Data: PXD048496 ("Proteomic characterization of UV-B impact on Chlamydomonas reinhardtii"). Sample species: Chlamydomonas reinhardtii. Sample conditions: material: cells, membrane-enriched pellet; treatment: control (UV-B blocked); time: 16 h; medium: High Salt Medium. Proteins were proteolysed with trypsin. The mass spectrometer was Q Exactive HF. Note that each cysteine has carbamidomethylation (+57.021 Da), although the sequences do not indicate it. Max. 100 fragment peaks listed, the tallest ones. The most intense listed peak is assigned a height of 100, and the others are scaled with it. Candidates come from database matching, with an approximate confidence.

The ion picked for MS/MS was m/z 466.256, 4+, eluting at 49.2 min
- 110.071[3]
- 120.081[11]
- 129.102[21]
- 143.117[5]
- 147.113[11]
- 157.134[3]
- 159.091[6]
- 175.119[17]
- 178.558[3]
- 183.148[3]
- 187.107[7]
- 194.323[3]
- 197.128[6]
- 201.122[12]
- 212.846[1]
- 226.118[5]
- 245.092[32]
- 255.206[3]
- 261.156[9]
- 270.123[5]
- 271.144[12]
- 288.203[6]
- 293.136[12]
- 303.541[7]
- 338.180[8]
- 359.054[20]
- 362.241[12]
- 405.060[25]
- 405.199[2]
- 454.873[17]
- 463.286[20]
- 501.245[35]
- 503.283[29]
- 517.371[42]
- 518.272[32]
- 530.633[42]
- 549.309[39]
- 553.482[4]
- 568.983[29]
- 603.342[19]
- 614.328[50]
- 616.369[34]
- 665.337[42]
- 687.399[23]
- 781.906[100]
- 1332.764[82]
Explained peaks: y(1) +K (147.113), y(3) +SK (362.241), y(4) +T (463.286), y(11) (1332.764), y(13)++ +DD (781.906), b(2) +SI (201.122), y(1)-H2O (129.102), imm F (120.081)
Assignment: SIVDDLRPEFNITSKK
Match confidence: strong, 90%
Mods: none
Calculated mass: 1860.9945 Da
Matched intensity: 30%
Bond coverage: 6 of 15
Source protein: Small ribosomal subunit protein RACK1 (GBLP, P25387)
Protein positions: 267-282
Protein's organism: Chlamydomonas reinhardtii